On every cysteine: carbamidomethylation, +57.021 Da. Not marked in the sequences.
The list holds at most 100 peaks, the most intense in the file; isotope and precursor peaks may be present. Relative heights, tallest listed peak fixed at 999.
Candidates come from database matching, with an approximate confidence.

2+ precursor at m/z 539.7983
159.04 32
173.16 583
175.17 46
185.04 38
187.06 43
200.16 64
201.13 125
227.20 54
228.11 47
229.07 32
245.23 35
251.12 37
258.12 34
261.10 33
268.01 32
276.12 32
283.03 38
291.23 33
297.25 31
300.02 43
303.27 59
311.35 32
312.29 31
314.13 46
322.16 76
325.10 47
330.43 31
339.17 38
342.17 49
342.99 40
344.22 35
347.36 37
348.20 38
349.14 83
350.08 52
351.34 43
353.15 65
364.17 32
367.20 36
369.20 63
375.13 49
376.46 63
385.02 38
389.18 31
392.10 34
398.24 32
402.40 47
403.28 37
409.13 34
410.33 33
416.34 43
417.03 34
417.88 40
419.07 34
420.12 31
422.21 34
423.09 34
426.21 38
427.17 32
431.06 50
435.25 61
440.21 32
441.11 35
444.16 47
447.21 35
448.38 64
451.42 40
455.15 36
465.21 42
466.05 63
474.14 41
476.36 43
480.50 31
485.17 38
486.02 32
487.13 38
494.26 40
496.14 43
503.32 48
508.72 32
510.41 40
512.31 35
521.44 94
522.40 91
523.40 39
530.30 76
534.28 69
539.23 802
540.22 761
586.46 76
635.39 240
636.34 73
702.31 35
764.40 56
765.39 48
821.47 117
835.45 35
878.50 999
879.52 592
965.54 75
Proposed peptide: SLGGETVLFR, probability 99%
Modified residues: none; Chemical formula: C48H79N13O15; Bonds covered: 8 of 9; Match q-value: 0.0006; Order taken from the database: S1-L2
Interpreted peaks:
* 173.16 = a2
* 175.17 = y1
* 201.13 = b2
* 258.12 = b3
* 297.25 = b4-H2O
* 322.16 = y2
* 426.21 = b5-H2O
* 435.25 = y3
* 444.16 = b5
* 534.28 = y4
* 635.39 = y5
* 636.34 = y5 M+1
* 764.40 = y6
* 821.47 = y7
* 878.50 = y8
* 879.52 = y8 M+1

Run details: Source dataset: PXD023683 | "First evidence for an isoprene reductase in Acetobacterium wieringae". Conditions of this sample: organism: enrichment culture (Acetobacterium wieringae and Comamonas sp.); material: cells; medium: H2/bicarbonate minimal medium; treatment: isoprene; time: 10 days. Digested with trypsin. Instrument = Orbitrap Fusion Lumos; fragmentation = HCD. Fragment m/z values are accurate only to about 0.5.